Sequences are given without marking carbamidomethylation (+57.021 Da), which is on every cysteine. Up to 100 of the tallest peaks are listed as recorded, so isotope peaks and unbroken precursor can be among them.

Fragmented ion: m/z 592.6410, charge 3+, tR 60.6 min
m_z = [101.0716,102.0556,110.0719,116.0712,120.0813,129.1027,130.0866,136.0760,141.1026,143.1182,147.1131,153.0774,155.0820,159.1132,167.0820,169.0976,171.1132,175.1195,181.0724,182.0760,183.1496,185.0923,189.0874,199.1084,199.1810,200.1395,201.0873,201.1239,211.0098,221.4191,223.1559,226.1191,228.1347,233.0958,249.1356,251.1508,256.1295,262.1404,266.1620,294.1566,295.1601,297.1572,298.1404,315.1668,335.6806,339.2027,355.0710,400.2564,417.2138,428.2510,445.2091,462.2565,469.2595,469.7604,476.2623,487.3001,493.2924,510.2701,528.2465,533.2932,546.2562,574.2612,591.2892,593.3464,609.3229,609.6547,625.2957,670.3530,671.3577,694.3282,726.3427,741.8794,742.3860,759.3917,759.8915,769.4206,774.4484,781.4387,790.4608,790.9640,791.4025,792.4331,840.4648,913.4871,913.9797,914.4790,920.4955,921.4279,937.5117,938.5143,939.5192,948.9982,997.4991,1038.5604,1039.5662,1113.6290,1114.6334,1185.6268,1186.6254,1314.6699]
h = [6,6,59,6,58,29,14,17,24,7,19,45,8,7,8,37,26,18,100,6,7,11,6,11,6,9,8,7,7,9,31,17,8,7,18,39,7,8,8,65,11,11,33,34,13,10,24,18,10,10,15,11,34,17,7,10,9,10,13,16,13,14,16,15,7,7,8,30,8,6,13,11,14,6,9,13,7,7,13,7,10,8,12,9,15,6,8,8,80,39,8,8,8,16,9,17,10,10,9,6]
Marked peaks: imm E = 102.06, imm H = 110.07, imm F = 120.08, y1-H2O = 129.10, y1-NH3 = 130.09, internal PA-CO = 141.10, internal AV-CO = 143.12, y1 = 147.11, a1 = 153.08, internal PA = 169.10, internal AV = 171.11, b1 = 181.07, b1 M+1 = 182.08, internal TP = 199.11, internal AE = 201.09, internal SL = 201.12, y2 = 262.14, a2 = 266.16, b2 = 294.16, b2 M+1 = 295.16, internal PAE = 298.14, y6^2 = 335.68, internal FTPA = 417.21, internal PAEF = 445.21, y4 = 462.26, y9^2 = 469.26, y9^2 M+1 = 469.76, internal PAVHA = 476.26, y5 = 533.29, internal PAEFT = 546.26, y6 = 670.35, y6 M+1 = 671.36, y14^2 = 741.88, y14^2 M+1 = 742.39, y7 = 769.42, y8 = 840.46, y9 = 937.51, y9 M+1 = 938.51, y9 M+2 = 939.52, y10 = 1038.56, y10 M+1 = 1039.57, y11 = 1185.63, y11 M+1 = 1186.63, b12 = 1314.67
Possible sequences:
- (+43.01)-HLPAEFTPAVHASLDK - 99%
PTMs: carbamylation on the N-terminus
Chemical formula: C80H122N22O24
Calculated mass: 1774.9002 Da
Matched intensity: 61%
Bonds covered: 12 of 15
Protein: Hemoglobin subunit alpha (HBA1, P69905)
Location: 113-128
Protein's organism: Homo sapiens
Residues whose order the peaks leave open: P3-E5, S13-L14

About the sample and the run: The analysed material came from Homo sapiens. Sample conditions: material: kidney tissue; method: LC-MS/MS, Q Exactive HF. Peptides were fragmented with HCD.